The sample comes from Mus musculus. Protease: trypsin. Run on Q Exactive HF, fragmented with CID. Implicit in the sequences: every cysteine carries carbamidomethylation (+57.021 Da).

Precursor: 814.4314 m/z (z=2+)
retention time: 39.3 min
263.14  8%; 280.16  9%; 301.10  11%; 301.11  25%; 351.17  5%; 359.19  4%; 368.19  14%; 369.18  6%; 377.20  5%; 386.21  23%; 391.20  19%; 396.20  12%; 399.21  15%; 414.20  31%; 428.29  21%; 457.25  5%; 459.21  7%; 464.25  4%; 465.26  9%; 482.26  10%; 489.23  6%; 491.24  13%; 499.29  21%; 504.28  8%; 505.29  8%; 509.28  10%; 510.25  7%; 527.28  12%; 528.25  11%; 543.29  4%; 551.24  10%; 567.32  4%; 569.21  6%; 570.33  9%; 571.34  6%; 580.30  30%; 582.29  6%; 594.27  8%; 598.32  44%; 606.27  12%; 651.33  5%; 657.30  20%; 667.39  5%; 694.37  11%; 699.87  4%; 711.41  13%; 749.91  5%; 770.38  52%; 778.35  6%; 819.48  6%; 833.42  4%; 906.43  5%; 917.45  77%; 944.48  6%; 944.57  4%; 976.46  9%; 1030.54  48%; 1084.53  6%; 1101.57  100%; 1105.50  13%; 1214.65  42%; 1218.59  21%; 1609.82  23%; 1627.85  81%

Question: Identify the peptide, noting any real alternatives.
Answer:
* EGNLIAIFLEEHSR - 99%

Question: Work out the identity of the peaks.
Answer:
301.11 → b3
386.21 → a4
399.21 → y3
414.20 → b4
499.29 → a5
509.28 → b5-18
510.25 → b5-17
527.28 → b5
528.25 → y4
570.33 → a6
580.30 → b6-18
598.32 → b6
657.30 → y5
694.37 → b7-17
711.41 → b7
749.91 → y13^2
770.38 → y6
917.45 → y7
1030.54 → y8
1084.53 → y9-17
1101.57 → y9
1214.65 → y10
1627.85 → prec